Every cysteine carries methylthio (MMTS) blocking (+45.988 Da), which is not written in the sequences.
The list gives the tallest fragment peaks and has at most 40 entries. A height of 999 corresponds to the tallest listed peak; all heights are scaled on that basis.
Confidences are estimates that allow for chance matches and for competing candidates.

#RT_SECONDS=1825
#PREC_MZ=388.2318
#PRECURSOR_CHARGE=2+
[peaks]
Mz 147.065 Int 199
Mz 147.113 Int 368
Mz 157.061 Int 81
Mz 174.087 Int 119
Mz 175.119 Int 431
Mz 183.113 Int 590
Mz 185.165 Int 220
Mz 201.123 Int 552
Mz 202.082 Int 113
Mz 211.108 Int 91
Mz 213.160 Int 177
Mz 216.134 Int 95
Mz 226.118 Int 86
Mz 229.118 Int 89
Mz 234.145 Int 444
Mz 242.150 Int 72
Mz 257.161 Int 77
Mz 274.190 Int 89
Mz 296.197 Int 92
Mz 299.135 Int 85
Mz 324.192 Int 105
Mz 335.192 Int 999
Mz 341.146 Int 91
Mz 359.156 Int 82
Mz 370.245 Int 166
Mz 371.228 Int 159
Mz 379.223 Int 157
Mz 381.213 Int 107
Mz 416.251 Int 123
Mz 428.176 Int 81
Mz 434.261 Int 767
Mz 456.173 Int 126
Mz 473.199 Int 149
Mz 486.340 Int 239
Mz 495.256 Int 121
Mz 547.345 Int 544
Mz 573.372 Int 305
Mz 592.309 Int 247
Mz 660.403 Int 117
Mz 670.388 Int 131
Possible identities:
- EVIVTSK	very high
Calculated monoisotopic mass: 774.4487 Da | Precursor mass error: +0.4 ppm | Bond coverage: 5 of 6 | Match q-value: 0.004 | Protein match: Cyclin-dependent kinase 12 (Cdk12, Q14AX6) | Protein positions: 507-513 | Neutral mass: 774.449 Da
What each peak is: y3 at 335.192 | y4 at 434.261 | a2 at 201.123 | y5 at 547.345 | y2 at 234.145 | y1 at 147.113 | int(VI-CO) at 185.165 | int(VI) at 213.160 | p-H2O++ at 379.223 | y4-H2O at 416.251 | b3-H2O at 324.192 | y2-H2O at 216.134 | b2-H2O at 211.108 | b2 at 229.118

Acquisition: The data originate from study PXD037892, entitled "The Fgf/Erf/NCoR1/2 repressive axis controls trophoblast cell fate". The sample analysed here came from Mus musculus. Sample conditions: strain: TSGFP trophoblast stem cell line; material: trophoblast stem cells; genotype: Tbl1x-3xFlag overexpression; treatment: PD0325901; dose: 3 µM; extract: anti-FLAG co-immunoprecipitation of nuclear extract, on-bead digest; method: Orbitrap Fusion Lumos. Protein cleavage by trypsin. Fragmentation = HCD.